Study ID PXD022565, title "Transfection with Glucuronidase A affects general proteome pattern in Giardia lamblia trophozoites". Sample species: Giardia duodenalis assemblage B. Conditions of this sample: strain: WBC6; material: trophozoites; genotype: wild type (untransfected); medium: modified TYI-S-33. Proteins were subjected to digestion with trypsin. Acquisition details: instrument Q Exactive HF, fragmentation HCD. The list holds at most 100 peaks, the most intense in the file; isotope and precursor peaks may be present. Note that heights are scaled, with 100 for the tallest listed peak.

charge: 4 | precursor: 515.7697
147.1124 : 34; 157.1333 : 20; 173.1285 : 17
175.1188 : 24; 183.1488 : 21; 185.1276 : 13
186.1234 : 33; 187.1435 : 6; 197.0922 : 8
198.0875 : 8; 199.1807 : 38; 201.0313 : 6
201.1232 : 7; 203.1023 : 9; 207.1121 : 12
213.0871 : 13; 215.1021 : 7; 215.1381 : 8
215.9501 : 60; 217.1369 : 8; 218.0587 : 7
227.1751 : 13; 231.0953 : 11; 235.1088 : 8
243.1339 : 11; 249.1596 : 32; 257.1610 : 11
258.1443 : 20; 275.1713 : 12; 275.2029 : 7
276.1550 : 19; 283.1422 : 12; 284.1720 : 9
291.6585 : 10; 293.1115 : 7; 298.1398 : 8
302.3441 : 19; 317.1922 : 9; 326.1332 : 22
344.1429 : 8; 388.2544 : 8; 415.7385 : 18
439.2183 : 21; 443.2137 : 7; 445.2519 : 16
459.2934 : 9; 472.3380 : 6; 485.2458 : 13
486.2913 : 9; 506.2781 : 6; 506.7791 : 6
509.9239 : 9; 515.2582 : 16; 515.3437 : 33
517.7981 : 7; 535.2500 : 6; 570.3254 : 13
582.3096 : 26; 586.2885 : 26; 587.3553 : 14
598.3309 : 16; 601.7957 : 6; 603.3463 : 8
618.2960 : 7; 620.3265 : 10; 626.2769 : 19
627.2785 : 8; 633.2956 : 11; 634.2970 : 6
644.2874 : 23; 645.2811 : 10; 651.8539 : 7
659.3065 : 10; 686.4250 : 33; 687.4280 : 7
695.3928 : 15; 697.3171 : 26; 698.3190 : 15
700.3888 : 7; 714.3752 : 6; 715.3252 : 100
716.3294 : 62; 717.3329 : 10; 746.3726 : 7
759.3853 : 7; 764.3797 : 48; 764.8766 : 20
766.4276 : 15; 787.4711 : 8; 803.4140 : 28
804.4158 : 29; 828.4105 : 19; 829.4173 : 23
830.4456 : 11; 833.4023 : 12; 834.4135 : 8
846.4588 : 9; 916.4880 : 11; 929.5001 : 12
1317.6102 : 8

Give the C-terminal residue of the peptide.
Arginine, R.

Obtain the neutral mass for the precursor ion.
2059.050 Da, calculated as (m/z − 1.00728) × 4.

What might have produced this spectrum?
IYAGKPLDGSEYAIHQAAR, firm

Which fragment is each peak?
y1: 175.12
y3: 317.19
y4: 445.25
y5: 582.31
y5²⁺: 291.66
y6: 695.39
y7: 766.43
y8: 929.50
y11²⁺: 601.80
y12: 1317.61
y12²⁺: 659.31
y14²⁺: 764.38
y14³⁺: 509.92
y5-NH3²⁺: 283.14
a2: 249.16
y14²⁺ 13C: 764.88
Likely co-fragmented peptide: KPDTDSAIEFYEK, 3+, precursor 514.91. Ions: y1 147.11, y2 276.16, y3 439.22, y4 586.29, b6 644.29, b7 715.33, b8 828.41